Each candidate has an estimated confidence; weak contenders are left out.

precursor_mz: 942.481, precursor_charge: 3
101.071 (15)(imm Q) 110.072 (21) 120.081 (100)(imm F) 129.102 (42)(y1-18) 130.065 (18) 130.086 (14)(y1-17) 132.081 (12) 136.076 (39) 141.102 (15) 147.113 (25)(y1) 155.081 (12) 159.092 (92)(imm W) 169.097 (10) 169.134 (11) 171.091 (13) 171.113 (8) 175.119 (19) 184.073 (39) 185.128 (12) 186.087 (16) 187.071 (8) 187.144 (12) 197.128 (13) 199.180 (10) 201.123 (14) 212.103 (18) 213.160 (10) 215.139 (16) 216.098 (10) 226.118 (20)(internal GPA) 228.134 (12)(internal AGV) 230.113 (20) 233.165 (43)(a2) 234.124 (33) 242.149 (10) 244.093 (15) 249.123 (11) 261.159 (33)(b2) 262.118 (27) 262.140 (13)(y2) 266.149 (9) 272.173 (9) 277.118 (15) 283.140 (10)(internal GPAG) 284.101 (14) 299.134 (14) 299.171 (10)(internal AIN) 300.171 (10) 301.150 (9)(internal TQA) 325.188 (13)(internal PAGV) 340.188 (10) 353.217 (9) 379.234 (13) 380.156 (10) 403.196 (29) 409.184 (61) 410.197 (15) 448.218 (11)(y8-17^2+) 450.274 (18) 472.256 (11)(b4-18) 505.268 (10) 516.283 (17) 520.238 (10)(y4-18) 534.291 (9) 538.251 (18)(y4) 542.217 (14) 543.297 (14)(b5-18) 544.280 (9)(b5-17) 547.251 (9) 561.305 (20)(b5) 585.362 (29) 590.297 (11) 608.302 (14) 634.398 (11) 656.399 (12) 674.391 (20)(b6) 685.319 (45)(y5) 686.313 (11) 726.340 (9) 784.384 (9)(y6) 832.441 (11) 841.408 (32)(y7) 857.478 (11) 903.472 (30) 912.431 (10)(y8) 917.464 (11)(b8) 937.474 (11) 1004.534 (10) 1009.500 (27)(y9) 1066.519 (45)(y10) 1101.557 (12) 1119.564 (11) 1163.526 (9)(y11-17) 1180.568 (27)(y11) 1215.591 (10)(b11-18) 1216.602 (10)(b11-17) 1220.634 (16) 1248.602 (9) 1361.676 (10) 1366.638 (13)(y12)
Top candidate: LFTQAINESQTILWNGPAGVFEFDK (99%)
Calculated mass: 2824.4072 Da; Share of listed intensity explained: 45%; Backbone bonds with an ion: 15 of 24; Taxon: Neurospora crassa; Precursor neutral mass: 2824.421 Da; Residues the ladder does not order: L1-F2, T3-A5, N7-E8, S9-L13, E22-F23

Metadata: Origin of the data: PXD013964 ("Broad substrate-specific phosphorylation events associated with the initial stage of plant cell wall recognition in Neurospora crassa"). The sample analysed here came from Neurospora crassa. Recorded for this sample: strain: FGSC 2489; genotype: wild type; medium: Vogel's salts, pre-grown on 2% sucrose; treatment: glucomannodextrins; dose: 2 mM; time: 2 minute. Cleavage enzyme: trypsin. Which instrument? Q Exactive.